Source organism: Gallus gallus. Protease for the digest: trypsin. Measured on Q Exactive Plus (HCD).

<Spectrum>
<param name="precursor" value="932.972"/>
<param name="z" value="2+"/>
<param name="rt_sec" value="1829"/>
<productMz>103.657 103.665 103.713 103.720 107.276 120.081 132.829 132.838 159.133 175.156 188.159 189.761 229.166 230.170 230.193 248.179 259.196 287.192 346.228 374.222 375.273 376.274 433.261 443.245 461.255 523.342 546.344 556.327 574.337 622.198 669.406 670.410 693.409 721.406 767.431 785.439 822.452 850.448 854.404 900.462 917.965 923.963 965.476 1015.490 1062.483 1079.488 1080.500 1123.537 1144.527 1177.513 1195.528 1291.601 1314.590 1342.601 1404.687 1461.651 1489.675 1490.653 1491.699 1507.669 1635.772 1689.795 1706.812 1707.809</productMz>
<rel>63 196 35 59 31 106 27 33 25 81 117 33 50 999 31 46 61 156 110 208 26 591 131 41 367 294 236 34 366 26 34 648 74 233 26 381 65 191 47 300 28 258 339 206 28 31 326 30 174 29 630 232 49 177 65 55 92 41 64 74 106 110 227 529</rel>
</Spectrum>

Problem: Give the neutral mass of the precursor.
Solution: With 1.00728 as the proton mass, (m/z − 1.00728) × 2 = 1863.929 Da.

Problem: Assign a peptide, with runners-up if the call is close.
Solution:
* (tmt)-GSSLFEDDDFFK(tmt) (confidence 99%)

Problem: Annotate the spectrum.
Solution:
intact tag	230.17
y3+	670.41
b9+	1195.53
y1+	376.27
y4+	785.44
b3+	461.26
b4+	574.34
b7+	965.48
b8+	1080.50
y5+	900.46
y2+	523.34
precursor-H2O++	923.96
a4+	546.34
b5+	721.41
y8+	1291.60
b2+	374.22
y6+	1015.49
b6+	850.45
b10+	1342.60
y7+	1144.53
b1+	287.19
a3+	433.26
a2+	346.23
imm(F)	120.08
b11+	1489.68
a5+	693.41
a6+	822.45
y9+	1404.69
a1+	259.20
b3-H2O+	443.25
b4-H2O+	556.33
b9-H2O+	1177.51
b8-H2O+	1062.48
y4-H2O+	767.43

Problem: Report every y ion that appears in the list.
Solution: y1, y2, y3, y4, y5, y6, y7, y8 and y9.